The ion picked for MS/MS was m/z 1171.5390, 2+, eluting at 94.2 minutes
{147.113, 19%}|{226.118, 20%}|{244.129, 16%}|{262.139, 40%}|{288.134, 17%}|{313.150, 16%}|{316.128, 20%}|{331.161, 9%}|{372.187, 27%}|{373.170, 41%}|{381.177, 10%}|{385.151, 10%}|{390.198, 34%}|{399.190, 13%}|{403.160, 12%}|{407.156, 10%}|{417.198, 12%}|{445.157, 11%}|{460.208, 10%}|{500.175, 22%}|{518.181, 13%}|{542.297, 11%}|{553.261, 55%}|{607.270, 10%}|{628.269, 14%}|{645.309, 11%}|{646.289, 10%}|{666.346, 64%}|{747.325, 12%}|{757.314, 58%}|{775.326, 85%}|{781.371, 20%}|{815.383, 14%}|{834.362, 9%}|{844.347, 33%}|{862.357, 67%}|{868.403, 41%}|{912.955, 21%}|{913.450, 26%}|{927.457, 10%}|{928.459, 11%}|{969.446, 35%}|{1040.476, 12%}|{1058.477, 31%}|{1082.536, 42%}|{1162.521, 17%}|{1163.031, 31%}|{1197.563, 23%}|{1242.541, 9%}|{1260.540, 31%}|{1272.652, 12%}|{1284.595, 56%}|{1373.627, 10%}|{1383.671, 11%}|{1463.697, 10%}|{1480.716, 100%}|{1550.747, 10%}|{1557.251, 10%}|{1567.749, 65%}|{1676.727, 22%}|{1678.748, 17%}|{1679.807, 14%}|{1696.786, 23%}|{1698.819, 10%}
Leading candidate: (pyro)-QGFSDKESPVSDLTSDLYQDK [confident]
Chemical formula: C101H152N24O40
Calculated monoisotopic mass: 2341.0598 Da
Matched intensity: 86%
Organism: Rattus norvegicus
Observed mass: 2341.063 Da
Stretches of unproven order: Q1-F3
What each peak is:
y1: 147.113
y2-H2O: 244.129
y2: 262.139
a3: 288.134
internal-SDK-H2O: 313.150
b3: 316.128
internal-SDK: 331.161
y3-H2O: 372.187
y3-NH3: 373.170
b4-H2O: 385.151
y3: 390.198
internal-PVSD: 399.190
b4: 403.160
internal-YQD: 407.156
internal-SDLT: 417.198
b5-H2O: 500.175
y4: 553.261
b6-H2O: 628.269
b6: 646.289
y5: 666.346
a7: 747.325
b7-H2O: 757.314
b7: 775.326
y6: 781.371
a8: 834.362
b8-H2O: 844.347
b8: 862.357
y7: 868.403
y16²⁺: 912.955
y16²⁺ 13C: 913.450
y8: 969.446
b10-H2O: 1040.476
b10: 1058.477
y9: 1082.536
precursor-H2O²⁺: 1162.521
precursor-NH3²⁺: 1163.031
y10: 1197.563
b12: 1260.540
y11: 1284.595
b13: 1373.627
y12: 1383.671
y13-NH3: 1463.697
y13: 1480.716
y14: 1567.749
b16: 1676.727
y15: 1696.786

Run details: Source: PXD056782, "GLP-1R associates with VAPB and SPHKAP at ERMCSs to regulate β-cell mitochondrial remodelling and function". The origin of the sample is Rattus norvegicus. Experimental condition: material: beta cell line (insulinoma cells); extract: anti-FLAG co-immunoprecipitate, on-bead tryptic digest. Protease used: trypsin. MS instrument: Q Exactive | fragmentation: HCD.